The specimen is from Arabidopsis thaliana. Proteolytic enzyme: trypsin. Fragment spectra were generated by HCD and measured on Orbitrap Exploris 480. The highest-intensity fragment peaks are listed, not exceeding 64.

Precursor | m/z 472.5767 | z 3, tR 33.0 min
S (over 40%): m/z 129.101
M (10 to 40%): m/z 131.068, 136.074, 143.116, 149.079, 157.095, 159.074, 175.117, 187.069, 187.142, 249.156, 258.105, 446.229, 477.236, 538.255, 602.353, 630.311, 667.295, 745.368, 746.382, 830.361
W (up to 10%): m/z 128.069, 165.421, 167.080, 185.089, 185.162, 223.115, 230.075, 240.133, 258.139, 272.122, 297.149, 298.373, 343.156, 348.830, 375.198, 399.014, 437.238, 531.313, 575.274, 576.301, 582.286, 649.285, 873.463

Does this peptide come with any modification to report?
The answer is no.

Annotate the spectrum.
m/z 129.101: a2
m/z 157.095: b2
m/z 175.117: y1
m/z 258.105: DAA internal
m/z 272.122: b3
m/z 343.156: b4
m/z 375.198: y3
m/z 437.238: y8(2+)
m/z 446.229: y4
m/z 477.236: b10-17(2+)
m/z 575.274: y5
m/z 630.311: y12(2+)
m/z 745.368: y7
m/z 873.463: y8

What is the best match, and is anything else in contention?
GVDAAEKGLEAAER (99%)